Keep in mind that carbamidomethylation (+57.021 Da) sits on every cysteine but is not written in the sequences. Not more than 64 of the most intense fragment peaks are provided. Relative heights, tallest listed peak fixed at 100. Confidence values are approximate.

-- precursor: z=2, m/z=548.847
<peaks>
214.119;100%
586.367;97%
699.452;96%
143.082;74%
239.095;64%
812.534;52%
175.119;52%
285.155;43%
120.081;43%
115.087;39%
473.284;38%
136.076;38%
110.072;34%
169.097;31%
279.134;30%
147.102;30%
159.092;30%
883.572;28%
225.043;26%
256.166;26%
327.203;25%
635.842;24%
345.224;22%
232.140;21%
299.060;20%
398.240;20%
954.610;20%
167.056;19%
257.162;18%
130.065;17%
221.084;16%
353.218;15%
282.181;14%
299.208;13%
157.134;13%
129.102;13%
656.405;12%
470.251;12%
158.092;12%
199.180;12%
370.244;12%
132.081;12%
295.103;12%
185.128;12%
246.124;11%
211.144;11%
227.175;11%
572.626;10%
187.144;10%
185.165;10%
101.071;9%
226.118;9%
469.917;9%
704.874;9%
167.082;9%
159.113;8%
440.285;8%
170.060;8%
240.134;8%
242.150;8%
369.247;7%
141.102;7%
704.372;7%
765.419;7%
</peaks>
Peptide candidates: {"AAAALLLQLGR": "99%"}
Modifications: none
Formula: C49H89N15O13
Theoretical neutral mass: 1095.6764 Da
Share of listed intensity explained: 57%
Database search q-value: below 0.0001
Protein match: Uncharacterized protein (CHLRE_12g522150v5, A0A2K3D452)
Residues: 295-305
Order not shown by the fragments: none
Peak annotations: immonium Q 101.071, a2 115.087, b2 143.082, internal AL-CO 157.134, y1-NH3 158.092, y1 175.119, internal AL 185.128, internal LL-CO 199.180, b3 214.119, internal LL 227.175, y2 232.140, internal LQ 242.150, internal AAL 256.166, a4 257.162, b4 285.155, internal AAAL 327.203, y3 345.224, internal AALL 369.247, a5 370.244, b5 398.240, y4 473.284, y5 586.367, y6 699.452, y7 812.534, y8 883.572, y9 954.610

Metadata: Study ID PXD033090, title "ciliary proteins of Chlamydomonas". Biological source: Chlamydomonas reinhardtii. Sample details: strain: 21gr (CC-1690, mt+); genotype: wild type; material: cilia. Protease used: trypsin. Note that the data were acquired on Q Exactive HF with HCD fragmentation.